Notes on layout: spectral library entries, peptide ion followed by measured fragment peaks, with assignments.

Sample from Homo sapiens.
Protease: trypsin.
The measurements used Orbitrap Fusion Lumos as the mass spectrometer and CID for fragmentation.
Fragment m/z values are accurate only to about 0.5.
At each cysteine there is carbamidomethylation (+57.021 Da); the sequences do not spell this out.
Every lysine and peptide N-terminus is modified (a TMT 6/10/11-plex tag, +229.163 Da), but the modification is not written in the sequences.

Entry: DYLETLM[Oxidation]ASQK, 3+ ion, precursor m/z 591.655
BEGIN PEAKS
(294.77,0.107)
(331.77,0.065) <y4++>
(376.31,0.789) <y1+>
(377.23,0.060) <y1+ 13C>
(396.39,0.092) <y5-H2O++>
(405.39,0.120) <y5++>
(408.59,0.050)
(417.30,0.083) <b5-H2O++>
(426.29,0.063) <b5++>
(438.34,0.105)
(449.71,0.149)
(452.74,0.090)
(461.82,0.058) <y6++>
(473.83,0.270) <b6-H2O++>
(482.90,0.262) <b6++>
(487.28,0.057) <y2-NH3+>
(490.43,0.078)
(503.36,0.080) <y7-H2O++>
(504.36,0.421) <y2+>
(505.35,0.045) <y2+ 13C>
(512.52,0.050) <y7++>
(525.64,0.060)
(535.26,0.046)
(538.21,0.052)
(539.30,0.047)
(541.52,0.045)
(546.10,0.060)
(547.33,0.399) <b7-H2O++>
(548.26,0.102)
(549.37,0.050)
(556.34,1.000) <b7++>
(564.37,0.132)
(570.39,0.126)
(571.43,0.052)
(573.58,0.118)
(574.31,0.103)
(575.24,0.053)
(579.89,0.469)
(581.99,0.065)
(582.93,0.272) <b8-H2O++>
(584.14,0.048)
(585.53,0.111)
(617.49,0.060)
(621.46,0.121) <b3+>
(626.45,0.187) <b9-H2O++>
(635.38,0.480) <b9++>
(644.43,0.080) <y4-H2O+>
(645.44,0.065)
(662.43,0.228) <y4+>
(663.47,0.052) <y4+ 13C>
(690.42,0.078) <b10-H2O++>
(699.50,0.092) <b10++>
(750.38,0.113) <b4+>
(774.92,0.153)
(801.54,0.089)
(809.49,0.157) <y5+>
(851.48,0.131) <b5+>
(875.59,0.055)
(881.83,0.102)
(888.96,0.142)
(898.52,0.073)
(964.56,0.207) <b6+>
(965.49,0.048) <b6+ 13C>
(1111.62,0.102) <b7+>
END PEAKS
Probability: 99%

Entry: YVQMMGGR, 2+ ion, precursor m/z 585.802
BEGIN PEAKS
(175.12,0.047) <y1+>
(215.15,0.048) <y2-NH3+>
(230.21,0.427)
(272.15,0.212) <y3-NH3+>
(289.16,0.062) <y3+>
(365.25,0.262) <a1+>
(376.24,0.077)
(377.49,0.061)
(393.25,0.575) <b1+>
(403.26,0.198) <y4-NH3+>
(420.17,0.119) <y4+>
(442.37,0.050)
(443.32,0.082)
(444.34,0.073)
(447.51,0.049)
(464.33,0.117) <a2+>
(470.16,0.061)
(489.54,0.051)
(492.35,0.417) <b2+>
(500.24,0.131)
(509.41,0.051)
(523.41,0.048)
(533.16,0.068)
(534.24,0.094) <y5-NH3+>
(535.85,0.116)
(549.56,0.063)
(551.28,0.206) <y5+>
(553.89,0.086)
(554.76,0.044)
(555.71,0.064)
(561.38,0.048)
(562.59,0.070)
(563.86,0.129)
(564.83,0.284)
(568.10,0.089)
(569.22,0.114)
(574.19,0.070)
(576.99,1.000) <prec-H2O++>
(579.88,0.067)
(620.38,0.667) <b3+>
(661.36,0.091) <y6-H2O+>
(662.35,0.072)
(670.46,0.069)
(671.54,0.067)
(679.36,0.412) <y6+>
(723.43,0.072) <a4+>
(727.32,0.051)
(728.41,0.066)
(749.94,0.048)
(751.45,0.885) <b4+>
(778.42,0.962) <y7+>
(842.49,0.047)
(854.54,0.056) <a5+>
(882.49,0.793) <b5+>
(939.51,0.373) <b6+>
(941.49,0.630)
(995.51,0.080)
(996.49,0.493) <b7+>
(997.50,0.054) <b7+ 13C>
(1012.55,0.782)
(1013.52,0.852)
(1014.51,0.676)
(1015.51,0.626)
(1016.52,0.508)
END PEAKS
Probability: 99%

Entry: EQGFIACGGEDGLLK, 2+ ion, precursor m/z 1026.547
BEGIN PEAKS
(375.38,0.043)
(376.31,0.174) <y1+>
(487.30,0.076) <b2+>
(489.34,0.076) <y2+>
(544.34,0.088) <b3+>
(589.41,0.116) <y9++>
(659.44,0.881) <y4+>
(663.40,0.128) <a4+>
(691.36,0.311) <b4+>
(774.50,0.067) <y5+>
(776.36,0.043) <a5+>
(797.32,0.062)
(801.51,0.257)
(804.41,0.391) <b5+>
(805.47,0.044) <b5+ 13C>
(810.40,0.059)
(875.55,0.271) <b6+>
(885.53,0.055) <y6-H2O+>
(903.45,0.045) <y6+>
(908.50,0.074)
(960.76,0.111) <y7+>
(962.26,0.080)
(963.28,0.056)
(981.24,0.062)
(982.35,0.069)
(988.45,0.054)
(990.58,0.048)
(994.81,0.145)
(996.69,0.045)
(998.33,0.044)
(1001.61,0.062)
(1003.64,0.118)
(1004.65,0.054)
(1006.07,0.043)
(1008.63,0.224)
(1009.57,0.075)
(1010.52,0.050)
(1011.18,0.062)
(1017.64,0.312)
(1035.53,0.072) <b7+>
(1092.56,0.043) <b8+>
(1159.92,0.051)
(1160.71,0.111) <y9-NH3+>
(1177.66,0.292) <y9+>
(1248.73,0.410) <y10+>
(1250.39,0.097)
(1278.68,0.101) <b10+>
(1296.67,0.057)
(1361.73,0.198) <y11+>
(1393.62,1.000) <b11+>
(1394.42,0.141) <b11+ 13C>
(1450.59,0.050) <b12+>
(1508.78,0.059) <y12+>
(1563.74,0.141) <b13+>
(1564.71,0.043) <b13+ 13C>
(1565.95,0.105) <y13+>
(1676.83,0.355) <b14+>
(1693.87,0.078) <y14+>
(1822.84,0.078)
(1894.00,0.156)
(1894.90,0.157)
(1895.90,0.063)
(1896.97,0.099)
(1897.95,0.099)
END PEAKS
Probability: 99%

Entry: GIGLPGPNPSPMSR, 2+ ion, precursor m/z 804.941
BEGIN PEAKS
(287.20,0.056) <b1+>
(372.30,0.067) <a2+>
(376.31,0.033)
(400.27,0.076) <b2+>
(431.26,0.030)
(457.35,0.339) <b3+>
(464.29,0.033)
(473.18,0.030) <y4-NH3+>
(490.33,0.039) <y4+>
(502.27,0.029)
(542.42,0.280) <a4+>
(569.80,0.035)
(570.41,0.515) <b4+>
(571.09,0.029)
(572.18,0.032)
(589.37,0.108)
(667.42,0.029) <b5+>
(668.42,0.542)
(674.40,0.107) <y6+>
(696.52,0.029) <a6+>
(697.74,0.036)
(724.57,0.060) <b6+>
(730.66,0.068)
(739.50,0.182)
(747.49,0.057)
(748.48,0.031)
(768.97,0.051)
(771.53,0.030)
(772.98,0.270)
(775.03,0.042)
(783.65,0.091)
(785.00,0.040)
(787.13,0.125)
(788.39,0.078) <y7+>
(789.95,0.059)
(796.06,0.264) <prec-H2O++>
(811.43,0.031)
(885.52,0.047) <y8+>
(924.51,0.075) <y9-H2O+>
(935.57,0.129) <b8+>
(941.53,0.369)
(942.49,0.084) <y9+>
(949.57,0.049)
(1020.58,0.228)
(1021.54,0.031)
(1022.60,0.053) <y10-NH3+>
(1039.59,1.000) <y10+>
(1040.63,0.044) <y10+ 13C>
(1107.63,0.094)
(1119.71,0.098) <b10+>
(1145.59,0.033)
(1152.70,0.052) <y11+>
(1178.60,0.119)
(1209.68,0.209) <y12+>
(1235.68,0.035)
(1322.74,0.043) <y13+>
(1363.72,0.088)
(1379.70,0.055)
(1434.78,0.044) <b13+>
(1450.79,0.077)
(1451.79,0.106)
(1452.79,0.056)
(1453.79,0.065)
(1454.82,0.060)
END PEAKS
Probability: 99%

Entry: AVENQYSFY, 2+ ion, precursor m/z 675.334
BEGIN PEAKS
(230.22,0.048)
(329.21,0.094) <y2+>
(376.31,0.118)
(377.34,0.023)
(386.21,0.022)
(416.26,0.037) <y3+>
(446.43,0.020)
(467.77,0.156)
(475.42,0.062)
(489.44,0.052)
(490.39,0.033)
(493.55,0.020)
(502.34,0.278)
(511.25,0.057)
(529.37,0.021) <b3+>
(561.57,0.036)
(562.42,0.040)
(570.83,0.017)
(575.83,1.000)
(579.28,0.045) <y4+>
(584.98,0.063)
(593.38,0.065)
(594.39,0.052)
(604.56,0.025)
(631.02,0.048)
(639.46,0.051)
(643.62,0.068)
(645.41,0.032)
(647.36,0.026)
(651.20,0.018)
(652.36,0.021)
(653.36,0.034)
(654.07,0.094)
(657.49,0.101)
(658.62,0.029)
(659.51,0.025)
(660.38,0.029)
(664.09,0.041)
(665.87,0.020)
(666.52,0.216) <prec-H2O++>
(714.58,0.019)
(756.56,0.051)
(757.55,0.077)
(761.16,0.020)
(765.51,0.017)
(771.45,0.101) <b5+>
(824.72,0.019)
(860.53,0.036)
(861.45,0.045)
(933.57,0.018)
(934.53,0.140) <b6+>
(974.55,0.044)
(1003.54,0.191) <b7-H2O+>
(1004.47,0.018)
(1007.59,0.030)
(1021.58,0.221) <b7+>
(1033.66,0.018)
(1120.75,0.033)
(1168.60,0.035) <b8+>
(1191.72,0.057)
(1192.72,0.071)
(1193.71,0.023)
(1194.70,0.045)
(1195.66,0.043)
END PEAKS
Probability: 99%